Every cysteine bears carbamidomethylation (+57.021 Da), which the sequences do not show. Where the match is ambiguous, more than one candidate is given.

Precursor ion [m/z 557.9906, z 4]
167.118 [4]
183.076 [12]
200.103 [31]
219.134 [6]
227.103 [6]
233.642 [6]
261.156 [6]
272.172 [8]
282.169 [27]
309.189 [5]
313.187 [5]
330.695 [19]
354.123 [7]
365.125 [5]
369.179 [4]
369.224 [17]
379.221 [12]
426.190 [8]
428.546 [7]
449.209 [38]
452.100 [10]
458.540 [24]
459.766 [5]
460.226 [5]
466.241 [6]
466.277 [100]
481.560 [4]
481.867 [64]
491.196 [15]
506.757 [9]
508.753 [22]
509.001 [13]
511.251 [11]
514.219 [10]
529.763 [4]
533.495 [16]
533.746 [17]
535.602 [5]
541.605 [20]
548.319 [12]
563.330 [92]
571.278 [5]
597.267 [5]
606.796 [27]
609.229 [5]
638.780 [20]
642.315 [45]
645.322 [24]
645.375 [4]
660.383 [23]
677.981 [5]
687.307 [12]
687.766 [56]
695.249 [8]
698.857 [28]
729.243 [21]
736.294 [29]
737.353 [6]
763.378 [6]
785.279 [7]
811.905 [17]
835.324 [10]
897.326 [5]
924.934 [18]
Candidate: HM[+15.9949]S[+79.9663]PPT[+79.9663]PPKAAT[+79.9663]PPPPPPR
Est. probability: 95%
Chemical formula: C90H144N25O33P3S
Calculated mass: 2227.9292 Da
Mass error: +1.8 ppm
Matched intensity: 44%
Source protein: Putative extensin (At2g46630, Q9ZNU3)
Location: 100-118
Species: Arabidopsis thaliana
Stretches of unproven order: H1-S3, P4-T12, P18-R19
Ions assigned:
167.118 [4] = ?
183.076 [12] = ?
200.103 [31] = ?
219.134 [6] = ?
227.103 [6] = ?
233.642 [6] = y4++
261.156 [6] = ?
272.172 [8] = y2
282.169 [27] = y5++
309.189 [5] = ?
313.187 [5] = ?
330.695 [19] = y6++
354.123 [7] = b3-H3PO4
365.125 [5] = b6-H3PO4++
369.179 [4] = ?
369.224 [17] = y3
379.221 [12] = y7++
426.190 [8] = ?
428.546 [7] = ?
449.209 [38] = ?
452.100 [10] = b3
458.540 [24] = ?
459.766 [5] = ?
460.226 [5] = ?
466.241 [6] = ?
466.277 [100] = y4
481.560 [4] = ?
481.867 [64] = ?
491.196 [15] = ?
506.757 [9] = ?
508.753 [22] = ?
509.001 [13] = ?
511.251 [11] = ?
514.219 [10] = ?
529.763 [4] = ?
533.495 [16] = parent-H3PO4++++
533.746 [17] = parent-H3PO4++++ M+1
535.602 [5] = ?
541.605 [20] = ?
548.319 [12] = ?
563.330 [92] = y5
571.278 [5] = ?
597.267 [5] = b11-H3PO4++
606.796 [27] = ?
609.229 [5] = ?
638.780 [20] = ?
642.315 [45] = ?
645.322 [24] = ?
645.375 [4] = ?
660.383 [23] = y6
677.981 [5] = ?
687.307 [12] = ?
687.766 [56] = b12-H3PO4++
695.249 [8] = ?
698.857 [28] = ?
729.243 [21] = b6-H3PO4
736.294 [29] = b13-H3PO4++
737.353 [6] = ?
763.378 [6] = ?
785.279 [7] = b13++
811.905 [17] = ?
835.324 [10] = ?
897.326 [5] = ?
924.934 [18] = ?

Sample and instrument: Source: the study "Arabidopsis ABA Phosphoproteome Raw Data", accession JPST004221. The sample was taken from Arabidopsis thaliana. Experimental condition: strain: Col-0; genotype: wild type; material: root; treatment: abscisic acid (ABA); dose: 50 µM; time: 0 min; extract: phosphopeptide enrichment (HAMMOC). Digestion protease: trypsin. Acquisition: HCD on Q Exactive.